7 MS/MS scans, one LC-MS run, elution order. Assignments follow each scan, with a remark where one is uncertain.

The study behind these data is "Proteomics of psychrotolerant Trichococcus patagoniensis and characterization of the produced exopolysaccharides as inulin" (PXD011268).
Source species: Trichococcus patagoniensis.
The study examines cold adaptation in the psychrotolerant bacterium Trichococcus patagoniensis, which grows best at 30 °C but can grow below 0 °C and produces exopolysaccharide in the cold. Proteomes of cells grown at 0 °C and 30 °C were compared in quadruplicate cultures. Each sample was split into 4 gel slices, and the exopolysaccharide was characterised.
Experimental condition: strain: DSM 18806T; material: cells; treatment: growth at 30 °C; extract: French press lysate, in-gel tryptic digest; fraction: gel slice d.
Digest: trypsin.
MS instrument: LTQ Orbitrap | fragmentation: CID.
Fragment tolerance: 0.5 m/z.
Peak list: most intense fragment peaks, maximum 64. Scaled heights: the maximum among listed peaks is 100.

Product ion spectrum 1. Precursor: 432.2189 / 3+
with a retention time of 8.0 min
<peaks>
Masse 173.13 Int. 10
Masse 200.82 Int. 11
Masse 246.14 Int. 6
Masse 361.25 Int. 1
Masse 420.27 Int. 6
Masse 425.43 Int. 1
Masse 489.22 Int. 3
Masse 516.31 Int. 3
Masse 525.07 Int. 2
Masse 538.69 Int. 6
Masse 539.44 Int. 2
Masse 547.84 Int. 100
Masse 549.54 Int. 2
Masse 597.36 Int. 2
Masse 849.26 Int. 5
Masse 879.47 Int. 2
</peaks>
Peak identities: -
Best candidate: no confident match

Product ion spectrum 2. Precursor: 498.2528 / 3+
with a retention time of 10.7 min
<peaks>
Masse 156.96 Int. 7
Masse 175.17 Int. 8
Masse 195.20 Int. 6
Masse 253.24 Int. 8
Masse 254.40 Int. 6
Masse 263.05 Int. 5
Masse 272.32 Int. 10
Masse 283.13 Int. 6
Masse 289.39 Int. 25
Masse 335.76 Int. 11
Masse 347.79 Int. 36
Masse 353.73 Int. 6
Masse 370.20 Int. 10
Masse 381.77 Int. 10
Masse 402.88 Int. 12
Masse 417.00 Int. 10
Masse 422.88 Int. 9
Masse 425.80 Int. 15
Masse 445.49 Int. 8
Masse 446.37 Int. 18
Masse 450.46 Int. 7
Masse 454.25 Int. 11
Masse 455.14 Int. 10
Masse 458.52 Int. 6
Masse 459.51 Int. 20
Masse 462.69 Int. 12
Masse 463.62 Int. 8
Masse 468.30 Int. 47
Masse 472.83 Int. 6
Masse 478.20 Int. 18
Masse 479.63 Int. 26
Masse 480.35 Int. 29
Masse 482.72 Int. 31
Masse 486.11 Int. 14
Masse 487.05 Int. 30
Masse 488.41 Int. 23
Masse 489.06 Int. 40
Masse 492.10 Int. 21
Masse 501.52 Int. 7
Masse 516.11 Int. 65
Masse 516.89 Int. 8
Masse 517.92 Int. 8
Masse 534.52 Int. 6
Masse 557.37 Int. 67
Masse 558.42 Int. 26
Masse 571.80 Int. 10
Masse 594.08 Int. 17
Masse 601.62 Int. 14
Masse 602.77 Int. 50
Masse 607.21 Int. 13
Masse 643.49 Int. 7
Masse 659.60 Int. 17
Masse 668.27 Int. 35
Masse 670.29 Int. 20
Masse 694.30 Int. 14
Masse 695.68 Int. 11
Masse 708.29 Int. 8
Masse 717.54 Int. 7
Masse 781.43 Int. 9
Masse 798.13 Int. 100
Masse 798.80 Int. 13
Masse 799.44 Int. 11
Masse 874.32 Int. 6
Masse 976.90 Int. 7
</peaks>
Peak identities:
  156.96 y1-H2O
  175.17 y1
  335.76 b6²⁺
  347.79 y6²⁺
  417.00 b3
  468.30 b8²⁺
  489.06 y9²⁺
  492.10 precursor-H2O³⁺
  516.11 b4
  557.37 y5
  558.42 y5 M+1
  602.77 b11²⁺
  668.27 y12²⁺
  670.29 b6
  694.30 y6
  798.13 b7
Best candidate: RPYVPGQHGPNNR as its M+1 isotope (prob. 40%); alternatively RPYVPGQHGPN[+0.9840]NR (prob. 30%); alternatively RPYVPGQ[+0.9840]HGPNNR (prob. 15%)

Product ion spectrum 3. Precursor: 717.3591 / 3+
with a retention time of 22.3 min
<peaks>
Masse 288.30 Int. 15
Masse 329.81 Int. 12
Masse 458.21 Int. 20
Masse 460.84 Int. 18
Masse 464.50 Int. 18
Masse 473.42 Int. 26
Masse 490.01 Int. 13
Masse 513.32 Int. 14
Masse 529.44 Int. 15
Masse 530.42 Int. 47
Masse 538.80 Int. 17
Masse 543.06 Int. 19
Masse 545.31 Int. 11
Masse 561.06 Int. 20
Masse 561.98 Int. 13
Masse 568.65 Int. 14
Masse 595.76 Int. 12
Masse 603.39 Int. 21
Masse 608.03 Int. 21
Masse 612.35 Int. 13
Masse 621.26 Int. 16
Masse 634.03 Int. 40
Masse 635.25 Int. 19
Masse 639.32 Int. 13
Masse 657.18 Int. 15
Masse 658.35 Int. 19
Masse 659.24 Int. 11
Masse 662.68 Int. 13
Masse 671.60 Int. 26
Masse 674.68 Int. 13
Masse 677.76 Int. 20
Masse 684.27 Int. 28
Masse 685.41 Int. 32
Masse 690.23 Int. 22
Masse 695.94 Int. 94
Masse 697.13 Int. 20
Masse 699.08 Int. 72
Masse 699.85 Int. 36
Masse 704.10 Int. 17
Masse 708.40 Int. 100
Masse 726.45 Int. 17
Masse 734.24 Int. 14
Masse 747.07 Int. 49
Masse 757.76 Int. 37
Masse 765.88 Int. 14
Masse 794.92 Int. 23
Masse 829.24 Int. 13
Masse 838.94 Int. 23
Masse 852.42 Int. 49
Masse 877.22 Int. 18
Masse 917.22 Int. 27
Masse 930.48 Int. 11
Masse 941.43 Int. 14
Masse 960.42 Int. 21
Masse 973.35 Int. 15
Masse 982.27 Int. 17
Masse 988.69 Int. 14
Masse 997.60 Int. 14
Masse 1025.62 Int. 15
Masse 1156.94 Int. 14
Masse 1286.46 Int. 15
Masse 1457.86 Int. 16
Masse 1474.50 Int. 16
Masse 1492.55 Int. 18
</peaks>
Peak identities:
  329.81 y7²⁺
  464.50 y10²⁺
  473.42 y5
  513.32 y6-NH3
  530.42 y6
  545.31 b5-NH3
  603.39 b11-H2O²⁺
  612.35 b11²⁺
  658.35 y7
  747.07 b14²⁺
  757.76 y8
  794.92 y16²⁺
  852.42 y17²⁺
  960.42 b19²⁺
  988.69 b20²⁺
Best candidate: VSMEN[+0.9840]GM[+15.9949]KTVEVAVKGPGSGR (prob. 95%)

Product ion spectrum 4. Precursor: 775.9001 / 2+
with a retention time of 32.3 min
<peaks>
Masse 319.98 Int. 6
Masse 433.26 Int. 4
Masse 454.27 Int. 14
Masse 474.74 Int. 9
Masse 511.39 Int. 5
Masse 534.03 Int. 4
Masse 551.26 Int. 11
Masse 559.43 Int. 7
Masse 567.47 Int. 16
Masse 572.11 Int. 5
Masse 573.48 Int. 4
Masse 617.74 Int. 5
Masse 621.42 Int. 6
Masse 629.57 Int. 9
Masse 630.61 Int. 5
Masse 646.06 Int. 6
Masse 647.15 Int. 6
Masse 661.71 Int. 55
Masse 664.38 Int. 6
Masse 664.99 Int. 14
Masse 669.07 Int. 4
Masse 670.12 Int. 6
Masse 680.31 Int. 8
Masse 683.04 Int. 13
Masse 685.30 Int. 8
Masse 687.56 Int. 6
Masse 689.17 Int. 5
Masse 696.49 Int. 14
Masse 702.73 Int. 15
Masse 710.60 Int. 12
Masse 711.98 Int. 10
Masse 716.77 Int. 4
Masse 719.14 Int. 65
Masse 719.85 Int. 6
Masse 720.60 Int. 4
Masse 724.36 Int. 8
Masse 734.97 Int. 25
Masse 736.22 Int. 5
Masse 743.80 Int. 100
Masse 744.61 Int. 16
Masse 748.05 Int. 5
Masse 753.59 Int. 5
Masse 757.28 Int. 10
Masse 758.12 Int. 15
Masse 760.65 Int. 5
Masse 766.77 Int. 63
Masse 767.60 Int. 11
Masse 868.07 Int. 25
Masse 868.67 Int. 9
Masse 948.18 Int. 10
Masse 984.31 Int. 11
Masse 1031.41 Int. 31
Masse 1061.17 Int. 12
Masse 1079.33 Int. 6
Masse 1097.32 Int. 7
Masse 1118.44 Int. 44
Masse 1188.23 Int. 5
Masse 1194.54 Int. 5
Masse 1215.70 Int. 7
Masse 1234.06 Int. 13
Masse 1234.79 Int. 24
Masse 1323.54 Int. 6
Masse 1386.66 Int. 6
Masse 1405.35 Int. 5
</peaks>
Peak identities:
  454.27 y4
  567.47 y5
  661.71 y12²⁺
  664.99 b6-H2O
  680.31 y6
  683.04 b6
  702.73 b13²⁺
  719.14 y13²⁺
  766.77 precursor-H2O²⁺
  984.31 b9
  1031.41 y9
  1079.33 b10-H2O
  1097.32 b10
  1118.44 y10
  1386.66 b13-H2O
Best candidate: IN[+0.9840]GM[+15.9949]SYSTLIHGLK (prob. 98%)

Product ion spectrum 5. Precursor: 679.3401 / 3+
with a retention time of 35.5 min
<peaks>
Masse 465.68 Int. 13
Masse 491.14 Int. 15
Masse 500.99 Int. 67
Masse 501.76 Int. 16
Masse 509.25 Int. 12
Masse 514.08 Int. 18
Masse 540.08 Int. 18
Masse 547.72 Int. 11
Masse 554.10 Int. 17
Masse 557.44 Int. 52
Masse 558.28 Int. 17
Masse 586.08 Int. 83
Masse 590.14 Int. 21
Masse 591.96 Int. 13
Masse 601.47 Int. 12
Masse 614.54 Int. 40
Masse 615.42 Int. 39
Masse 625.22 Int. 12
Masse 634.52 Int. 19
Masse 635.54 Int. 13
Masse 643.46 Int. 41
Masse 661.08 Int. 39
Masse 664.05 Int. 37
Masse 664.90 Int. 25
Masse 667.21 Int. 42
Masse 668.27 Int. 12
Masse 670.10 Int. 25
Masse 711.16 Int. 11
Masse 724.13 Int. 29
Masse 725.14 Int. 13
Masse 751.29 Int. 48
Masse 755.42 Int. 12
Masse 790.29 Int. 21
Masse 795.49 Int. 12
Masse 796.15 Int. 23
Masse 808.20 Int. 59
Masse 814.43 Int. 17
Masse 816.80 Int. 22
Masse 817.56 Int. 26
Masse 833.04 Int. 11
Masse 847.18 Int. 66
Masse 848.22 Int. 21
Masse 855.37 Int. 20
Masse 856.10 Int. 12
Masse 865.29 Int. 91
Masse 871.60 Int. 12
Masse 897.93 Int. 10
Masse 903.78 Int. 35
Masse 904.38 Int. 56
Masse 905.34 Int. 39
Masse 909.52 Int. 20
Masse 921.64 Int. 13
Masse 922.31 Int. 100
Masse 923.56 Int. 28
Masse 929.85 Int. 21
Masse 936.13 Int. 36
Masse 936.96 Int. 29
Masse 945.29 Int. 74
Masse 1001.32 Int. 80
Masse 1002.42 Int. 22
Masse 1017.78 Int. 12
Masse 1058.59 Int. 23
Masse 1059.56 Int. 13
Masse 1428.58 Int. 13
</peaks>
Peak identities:
  465.68 b8²⁺
  554.10 y12²⁺
  614.54 b12²⁺
  643.46 b13²⁺
  664.05 y6
  667.21 y14²⁺
  751.29 y7
  790.29 y8-H2O
  808.20 y8
  816.80 b16²⁺
  865.29 y9
  922.31 y10
  945.29 b19²⁺
  1001.32 b9
  1002.42 b9 M+1
Best candidate: DFKPDTIIAIGGGSPM[+31.9898]DAAK (prob. 85%)

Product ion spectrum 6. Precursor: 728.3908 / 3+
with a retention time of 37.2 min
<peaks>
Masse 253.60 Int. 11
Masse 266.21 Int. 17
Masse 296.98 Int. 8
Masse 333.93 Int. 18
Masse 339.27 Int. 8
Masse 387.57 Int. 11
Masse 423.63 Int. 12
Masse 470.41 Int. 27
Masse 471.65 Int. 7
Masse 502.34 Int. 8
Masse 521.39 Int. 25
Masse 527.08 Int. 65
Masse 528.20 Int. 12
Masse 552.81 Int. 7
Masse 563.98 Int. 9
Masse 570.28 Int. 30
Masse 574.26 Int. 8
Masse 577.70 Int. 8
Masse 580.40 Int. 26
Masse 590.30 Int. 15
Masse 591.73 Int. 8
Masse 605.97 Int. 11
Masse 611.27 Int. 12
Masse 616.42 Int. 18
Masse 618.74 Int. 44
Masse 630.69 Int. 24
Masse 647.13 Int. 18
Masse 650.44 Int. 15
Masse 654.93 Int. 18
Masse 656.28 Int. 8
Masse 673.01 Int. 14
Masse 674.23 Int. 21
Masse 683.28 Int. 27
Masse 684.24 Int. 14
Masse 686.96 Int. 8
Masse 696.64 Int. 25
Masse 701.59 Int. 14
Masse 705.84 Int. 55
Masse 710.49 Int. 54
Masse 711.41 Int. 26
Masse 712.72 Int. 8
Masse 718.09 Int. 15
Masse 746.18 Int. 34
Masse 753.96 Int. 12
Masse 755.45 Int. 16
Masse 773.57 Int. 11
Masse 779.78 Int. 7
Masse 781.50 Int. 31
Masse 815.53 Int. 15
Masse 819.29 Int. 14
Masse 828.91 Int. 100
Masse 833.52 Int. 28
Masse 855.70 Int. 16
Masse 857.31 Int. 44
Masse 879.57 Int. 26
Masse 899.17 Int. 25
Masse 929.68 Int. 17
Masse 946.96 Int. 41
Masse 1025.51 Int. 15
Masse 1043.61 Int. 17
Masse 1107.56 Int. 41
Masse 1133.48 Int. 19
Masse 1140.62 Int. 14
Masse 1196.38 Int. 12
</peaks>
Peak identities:
  470.41 y4
  521.39 b9²⁺
  527.08 y5
  528.20 y5 M+1
  590.30 b11-H2O²⁺
  618.74 b12-H2O²⁺
  674.23 y6
  705.84 b14²⁺
  755.45 b15²⁺ or y7-H2O
  773.57 y7
  828.91 b16²⁺
  857.31 b17²⁺
  899.17 y17²⁺
  929.68 y9
  1043.61 y11
  1140.62 b10
Best candidate: Q[+0.9840]GSIRSPQWVGGGVVFGPTPR (prob. 55%); alternatively QGSIRSPQ[+0.9840]WVGGGVVFGPTPR (prob. 35%)
Localization is not certain.

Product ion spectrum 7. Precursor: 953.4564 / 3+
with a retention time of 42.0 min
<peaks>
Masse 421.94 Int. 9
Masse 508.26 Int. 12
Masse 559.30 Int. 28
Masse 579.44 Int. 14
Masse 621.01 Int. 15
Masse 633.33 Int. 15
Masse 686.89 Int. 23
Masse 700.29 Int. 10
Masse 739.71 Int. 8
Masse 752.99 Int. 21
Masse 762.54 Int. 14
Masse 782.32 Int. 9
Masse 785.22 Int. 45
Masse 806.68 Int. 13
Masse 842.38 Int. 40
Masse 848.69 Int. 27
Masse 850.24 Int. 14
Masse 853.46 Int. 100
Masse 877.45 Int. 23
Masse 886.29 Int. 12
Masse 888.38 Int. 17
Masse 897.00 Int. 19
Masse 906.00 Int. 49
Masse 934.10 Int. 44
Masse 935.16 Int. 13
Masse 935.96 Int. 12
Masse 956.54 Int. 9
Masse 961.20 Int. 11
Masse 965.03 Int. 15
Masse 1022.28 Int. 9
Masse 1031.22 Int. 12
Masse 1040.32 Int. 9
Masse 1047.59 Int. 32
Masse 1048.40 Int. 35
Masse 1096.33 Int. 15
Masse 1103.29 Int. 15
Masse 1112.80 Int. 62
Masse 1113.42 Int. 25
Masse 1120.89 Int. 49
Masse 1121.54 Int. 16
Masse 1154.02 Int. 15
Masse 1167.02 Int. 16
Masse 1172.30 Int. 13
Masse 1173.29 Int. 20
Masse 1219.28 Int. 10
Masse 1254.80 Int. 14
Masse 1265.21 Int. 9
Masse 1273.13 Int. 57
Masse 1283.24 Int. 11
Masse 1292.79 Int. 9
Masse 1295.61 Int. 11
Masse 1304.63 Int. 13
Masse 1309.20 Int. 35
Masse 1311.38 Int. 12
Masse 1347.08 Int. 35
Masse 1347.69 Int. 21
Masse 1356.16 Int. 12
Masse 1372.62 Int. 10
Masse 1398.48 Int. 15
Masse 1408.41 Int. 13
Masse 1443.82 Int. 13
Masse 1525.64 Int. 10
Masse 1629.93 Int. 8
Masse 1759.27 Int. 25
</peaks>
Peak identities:
  508.26 b5-H2O
  633.33 y5
  686.89 y12²⁺
  762.54 y6
  877.45 y7
  897.00 b16-H2O²⁺
  906.00 b16²⁺
  934.10 y8
  935.16 y8 M+1
  1047.59 y9
  1048.40 b19²⁺
  1112.80 b20²⁺
  1167.02 y20²⁺
  1219.28 b22²⁺
  1292.79 b23²⁺
  1372.62 y12 or y24²⁺
Best candidate: ISIPDSWKDAQDEPEVLGDEPDFVR as its M+1 isotope (prob. 90%); alternatively ISIPDSWKDAQ[+0.9840]DEPEVLGDEPDFVR (prob. 10%)
The extra dalton could be deamidation or an isotope peak.